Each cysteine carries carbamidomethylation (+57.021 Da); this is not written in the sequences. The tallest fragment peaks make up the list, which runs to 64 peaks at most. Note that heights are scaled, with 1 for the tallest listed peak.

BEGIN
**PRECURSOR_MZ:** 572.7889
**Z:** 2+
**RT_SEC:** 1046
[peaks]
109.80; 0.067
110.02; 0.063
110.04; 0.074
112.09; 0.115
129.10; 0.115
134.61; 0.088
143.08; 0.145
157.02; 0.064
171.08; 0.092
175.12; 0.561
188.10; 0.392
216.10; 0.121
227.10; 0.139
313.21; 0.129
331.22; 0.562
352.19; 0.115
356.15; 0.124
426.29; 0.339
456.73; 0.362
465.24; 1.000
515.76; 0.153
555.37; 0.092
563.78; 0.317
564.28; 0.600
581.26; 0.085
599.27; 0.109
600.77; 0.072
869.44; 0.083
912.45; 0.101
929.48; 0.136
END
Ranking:
  NTPEEKDRR (very likely, 95%)
Molecular formula: C45H77N17O18
Monoisotopic mass: 1143.5632 Da
Share of listed intensity explained: 78%
Bonds covered: 5 of 8
Taxon: Homo sapiens
Fragment matches: y1 = 175.12; y2 = 331.22; y5^2+ = 352.19; y7 = 929.48; y7^2+ = 465.24; y8^2+ = 515.76; b2 = 216.10; y2-H2O = 313.21; y7-NH3 = 912.45; y7-NH3^2+ = 456.73; a2 = 188.10; prec-H2O^2+ = 563.78; prec-NH3^2+ = 564.28; PE internal = 227.10; PEE internal = 356.15; PEEKD internal = 599.27; imm R-NH3 = 112.09

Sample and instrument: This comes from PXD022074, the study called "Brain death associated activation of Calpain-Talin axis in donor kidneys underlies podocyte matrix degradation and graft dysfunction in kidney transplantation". Biological source: Homo sapiens. The sample: run type: fraction series; material: kidney cortex biopsy, pooled; fraction: gel slice 17. Proteins were subjected to digestion with trypsin. Spectrometer: Q Exactive HF.